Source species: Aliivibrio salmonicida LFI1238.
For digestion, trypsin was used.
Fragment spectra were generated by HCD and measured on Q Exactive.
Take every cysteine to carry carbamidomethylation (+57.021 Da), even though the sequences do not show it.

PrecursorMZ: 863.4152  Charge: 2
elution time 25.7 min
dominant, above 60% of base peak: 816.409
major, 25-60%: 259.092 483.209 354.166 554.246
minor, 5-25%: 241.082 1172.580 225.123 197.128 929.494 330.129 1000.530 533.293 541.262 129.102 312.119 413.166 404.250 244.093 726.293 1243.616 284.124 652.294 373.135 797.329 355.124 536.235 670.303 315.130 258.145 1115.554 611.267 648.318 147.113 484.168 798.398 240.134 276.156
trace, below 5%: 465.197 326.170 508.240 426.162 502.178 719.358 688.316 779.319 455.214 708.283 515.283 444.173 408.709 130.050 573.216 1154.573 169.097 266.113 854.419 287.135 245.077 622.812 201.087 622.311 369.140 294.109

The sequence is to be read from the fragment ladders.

The precursor is at m/z 863.4152, its charge is 2+, and its neutral mass is 1724.816 Da.

The y series goes from the C-terminus, and its starting value is water plus a proton (19.018):
y1 147.113: +128.095 = K
y2 276.156: +129.043 = E
y3 404.250: +128.094 = K
y4 533.293: +129.043 = E
y5 648.318: +115.025 = D
y6 719.358: +71.040 = A
y7 816.409: +97.051 = P
y8 929.494: +113.085 = L/I
y9 1000.530: +71.036 = A
y10 1115.554: +115.024 = D
y11 1172.580: +57.026 = G
y12 1243.616: +71.036 = A
From the final y ion to the full peptide (MH+): 482.21 = a gap, left open

b series, N-terminal residue first, counted from a proton (1.007):
b? 225.123: +224.116 = a gap, left open
b? 354.166: +129.043 = E
b? 483.209: +129.043 = E
b? 554.246: +71.037 = A
b? 611.267: +57.021 = G
b? 726.293: +115.026 = D
b? 797.329: +71.036 = A

That gives {224.116}EEAGDALPADEKEK; these steps do not settle the rest. Each L may be isoleucine.

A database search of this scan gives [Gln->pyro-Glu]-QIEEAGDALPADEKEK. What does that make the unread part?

[Gln->pyro-Glu]-QI weighs 224.116, for the gap of 224.116.
Its calculated mass is 1724.810 Da, and the precursor gives 1724.816.

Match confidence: confident, 99%
Annotated peaks:
* 129.102 = y1-H2O
* 147.113 = y1
* 169.097 = int(PA)
* 197.128 = a2
* 201.087 = int(EA)
* 225.123 = b2
* 241.082 = int(EE-H2O)
* 244.093 = int(AGD)
* 245.077 = int(DE)
* 258.145 = y2-H2O
* 259.092 = int(EE)
* 276.156 = y2
* 284.124 = int(PAD)
* 312.119 = int(EEA-H2O)
* 315.130 = int(AGDA)
* 326.170 = a3
* 330.129 = int(EEA)
* 354.166 = b3
* 373.135 = int(EAGD)
* 404.250 = y3
* 413.166 = int(PADE)
* 455.214 = a4
* 465.197 = b4-H2O
* 483.209 = b4
* 515.283 = y4-H2O
* 533.293 = y4
* 536.235 = b5-H2O
* 541.262 = int(PADEK)
* 554.246 = b5
* 611.267 = b6
* 622.311 = y12++
* 622.812 = y12++ M+1
* 648.318 = y5
* 670.303 = int(PADEKE)
* 708.283 = b7-H2O
* 719.358 = y6
* 726.293 = b7
* 779.319 = b8-H2O
* 797.329 = b8
* 798.398 = y7-H2O
* 816.409 = y7
* 929.494 = y8
* 1000.530 = y9
* 1115.554 = y10
* 1154.573 = y11-H2O
* 1172.580 = y11
* 1243.616 = y12